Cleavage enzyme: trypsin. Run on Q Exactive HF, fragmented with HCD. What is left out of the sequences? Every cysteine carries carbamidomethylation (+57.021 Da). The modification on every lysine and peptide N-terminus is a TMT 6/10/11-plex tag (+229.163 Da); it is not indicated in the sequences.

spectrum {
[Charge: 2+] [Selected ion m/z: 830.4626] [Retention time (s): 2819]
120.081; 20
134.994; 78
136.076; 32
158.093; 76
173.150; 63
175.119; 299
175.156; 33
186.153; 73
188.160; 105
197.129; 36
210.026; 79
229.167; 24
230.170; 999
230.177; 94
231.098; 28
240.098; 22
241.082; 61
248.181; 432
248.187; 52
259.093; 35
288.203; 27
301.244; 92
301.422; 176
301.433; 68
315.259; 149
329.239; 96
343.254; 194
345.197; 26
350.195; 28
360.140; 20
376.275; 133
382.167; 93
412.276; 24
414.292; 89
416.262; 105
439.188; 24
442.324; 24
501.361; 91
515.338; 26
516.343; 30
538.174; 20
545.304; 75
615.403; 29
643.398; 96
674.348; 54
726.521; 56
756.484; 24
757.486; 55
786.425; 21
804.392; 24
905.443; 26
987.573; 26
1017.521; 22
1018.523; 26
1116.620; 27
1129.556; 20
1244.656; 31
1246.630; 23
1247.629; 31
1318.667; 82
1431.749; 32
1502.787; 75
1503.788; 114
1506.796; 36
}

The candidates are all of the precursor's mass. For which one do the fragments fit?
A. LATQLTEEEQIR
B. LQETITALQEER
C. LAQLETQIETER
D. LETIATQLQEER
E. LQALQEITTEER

A
Matched b and y ion counts: 13 for A, 3 for B, 4 for C, 3 for D and 2 for E.

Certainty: 0.99
Assignments:
y1-NH3 158.09
y1 175.12
whole tag 230.17
y2 288.20
a1 315.26
b1 343.25
internal TEE 360.14
b2 414.29
y3 416.26
b3 515.34
y4 545.30
a4 615.40
b4 643.40
y5 674.35
b5 756.48
y8 1017.52
y8 13C 1018.52
b9 1244.66
y10 1246.63
y10 13C 1247.63